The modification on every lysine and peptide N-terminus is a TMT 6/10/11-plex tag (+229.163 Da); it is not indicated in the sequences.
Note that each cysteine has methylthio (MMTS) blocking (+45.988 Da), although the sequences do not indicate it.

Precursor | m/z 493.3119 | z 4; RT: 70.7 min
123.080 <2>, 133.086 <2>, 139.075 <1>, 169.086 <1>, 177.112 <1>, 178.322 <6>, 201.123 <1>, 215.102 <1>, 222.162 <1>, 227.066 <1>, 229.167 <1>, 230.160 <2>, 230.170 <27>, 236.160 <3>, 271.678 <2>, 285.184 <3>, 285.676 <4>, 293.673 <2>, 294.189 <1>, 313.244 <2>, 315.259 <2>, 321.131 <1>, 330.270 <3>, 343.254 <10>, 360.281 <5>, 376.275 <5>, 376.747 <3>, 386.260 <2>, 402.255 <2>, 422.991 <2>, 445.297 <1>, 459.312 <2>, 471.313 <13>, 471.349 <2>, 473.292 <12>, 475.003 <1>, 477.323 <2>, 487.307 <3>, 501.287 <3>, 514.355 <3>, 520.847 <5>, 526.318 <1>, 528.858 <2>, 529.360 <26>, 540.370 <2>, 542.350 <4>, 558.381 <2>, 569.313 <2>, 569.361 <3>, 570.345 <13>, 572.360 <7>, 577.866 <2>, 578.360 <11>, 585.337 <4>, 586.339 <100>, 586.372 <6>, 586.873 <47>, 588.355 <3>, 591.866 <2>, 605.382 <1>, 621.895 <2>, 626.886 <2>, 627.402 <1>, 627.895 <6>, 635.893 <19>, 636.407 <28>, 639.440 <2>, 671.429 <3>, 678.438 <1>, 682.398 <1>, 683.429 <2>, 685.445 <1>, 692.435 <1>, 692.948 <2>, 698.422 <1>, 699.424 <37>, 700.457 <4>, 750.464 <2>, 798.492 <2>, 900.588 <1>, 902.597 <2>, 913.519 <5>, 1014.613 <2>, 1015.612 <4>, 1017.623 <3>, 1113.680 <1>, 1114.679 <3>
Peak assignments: 376.28 -> y1 +K, 459.31 -> y2 +T(-h2o), 230.16 -> y2^2, 294.19 -> y3^2 +Q, 700.46 -> y4 +L, 529.36 -> y5^2 +K, 586.87 -> y6^2 +D, 636.41 -> y7^2 +V, 692.95 -> y8^2 +L, 750.46 -> y9^2 +D, 343.25 -> b1 +L, 471.31 -> b2 +Q, 586.34 -> b3 +D, 699.42 -> b4 +L, 798.49 -> b5 +V, 913.52 -> b6 +D, 635.89 -> b7^2 +K, 692.44 -> b8^2 +L, 569.36 -> y3-18, 570.35 -> y3-17, 285.18 -> y3-18^2, 285.68 -> y3-17^2, 683.43 -> y4-17, 520.85 -> y5-17^2, 577.87 -> y6-18^2, 578.36 -> y6-17^2, 627.40 -> y7-18^2, 627.90 -> y7-17^2, 569.31 -> b3-17, 682.40 -> b4-17, 626.89 -> b7-18^2, 315.26 -> a1, 671.43 -> a4, 215.10 -> int. VD, 445.30 -> int. DK-28, 471.35 -> int. KL, 473.29 -> int. DK, 572.36 -> int. VDK, 586.37 -> int. DKL, 685.45 -> int. LVDK, 230.17 -> tag ion
Plausible peptides:
1) LQDLVDKLQT(-h2o)K, very likely, 85%
Modifications: dehydration on T10
Monoisotopic mass: 1969.2180 Da
Matched intensity: 80%
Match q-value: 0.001
Protein's organism: Mus musculus
Measured neutral mass: 1969.218 Da

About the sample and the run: The sample was prepared from Mus musculus. Experimental condition: strain: C57BL/6J; material: quadriceps muscle; extract: TiO2 phosphopeptide enrichment (acetyl-lysine flow-through); sex: female; mixed groups: young, aged, aged + Corylin, pooled reference. The digestion used trypsin. Instrument | Orbitrap Fusion Lumos.